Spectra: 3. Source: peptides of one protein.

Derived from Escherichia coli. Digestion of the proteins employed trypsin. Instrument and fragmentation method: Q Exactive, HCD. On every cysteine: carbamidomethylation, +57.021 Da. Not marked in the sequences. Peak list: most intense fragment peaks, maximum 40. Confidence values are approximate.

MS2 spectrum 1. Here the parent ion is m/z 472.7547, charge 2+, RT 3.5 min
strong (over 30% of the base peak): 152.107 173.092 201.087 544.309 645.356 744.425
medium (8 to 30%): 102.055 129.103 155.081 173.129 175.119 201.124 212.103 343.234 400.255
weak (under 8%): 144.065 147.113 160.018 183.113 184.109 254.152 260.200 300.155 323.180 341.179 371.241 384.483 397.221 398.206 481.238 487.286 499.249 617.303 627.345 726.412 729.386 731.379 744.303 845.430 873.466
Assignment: AEVTGSGK(cr)K
Reliability: fairly high
Matched peaks: 147.113 y1, 343.234 y2, 400.255 y3, 487.286 y4, 544.309 y5, 645.356 y6, 323.180 y6 2+, 744.425 y7, 873.466 y8, 201.087 b2, 300.155 b3, 129.103 y1-H2O, 627.345 y6-H2O, 726.412 y7-H2O, 173.092 a2, 173.129 internal-VT-CO, 183.113 internal-VT-H2O, 201.124 internal-VT, 254.152 internal-GK(cr), 341.179 internal-SGK(cr), 398.206 internal-GSGK(cr), 102.055 imm. E

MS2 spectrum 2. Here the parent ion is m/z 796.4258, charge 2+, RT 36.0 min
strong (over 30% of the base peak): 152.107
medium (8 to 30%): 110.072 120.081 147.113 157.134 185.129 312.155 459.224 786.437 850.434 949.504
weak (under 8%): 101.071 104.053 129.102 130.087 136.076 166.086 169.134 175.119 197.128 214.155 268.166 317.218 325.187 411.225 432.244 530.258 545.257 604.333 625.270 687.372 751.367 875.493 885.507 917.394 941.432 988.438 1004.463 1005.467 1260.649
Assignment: IAFDK(cr)VVM(ox)TADAVK
Reliability: fairly high
Matched peaks: 147.113 y1, 317.218 y3, 432.244 y4, 604.333 y6, 751.367 y7, 850.434 y8, 949.504 y9, 1260.649 y11, 185.129 b2, 129.102 y1-H2O, 130.087 y1-NH3, 687.372 y7-CH4SO, 786.437 y8-CH4SO, 885.507 y9-CH4SO, 157.134 a2, 411.225 internal-DK(cr)V, 459.224 internal-FDK(cr), 530.258 internal-AFDK(cr), 104.053 imm. M, 120.081 imm. F

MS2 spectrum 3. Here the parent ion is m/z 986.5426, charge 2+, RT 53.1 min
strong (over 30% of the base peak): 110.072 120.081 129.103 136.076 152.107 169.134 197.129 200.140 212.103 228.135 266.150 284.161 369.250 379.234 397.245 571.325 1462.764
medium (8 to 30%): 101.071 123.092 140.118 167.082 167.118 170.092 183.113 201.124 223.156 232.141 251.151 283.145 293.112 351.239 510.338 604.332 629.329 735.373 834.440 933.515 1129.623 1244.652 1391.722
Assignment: PVSLIAFDK(cr)VVMTADAVK
Reliability: fairly high
Matched peaks: 604.332 y6, 735.373 y7, 834.440 y8, 933.515 y9, 1129.623 y10, 1244.652 y11, 1391.722 y12, 1462.764 y13, 197.129 b2, 284.161 b3, 397.245 b4, 129.103 y1-H2O, 266.150 b3-H2O, 379.234 b4-H2O, 169.134 a2, 369.250 a4, 183.113 internal-SL-H2O, 201.124 internal-SL, 120.081 imm. F

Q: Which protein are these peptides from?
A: Large ribosomal subunit protein uL4 (rplD, P60725).

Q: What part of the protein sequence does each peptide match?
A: AEVTGSGKK (50-58), PVSLIAFDKVVMTADAVK (177-194), IAFDKVVMTADAVK (181-194).

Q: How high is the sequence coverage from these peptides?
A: Coverage = 27/201 residues = 13%.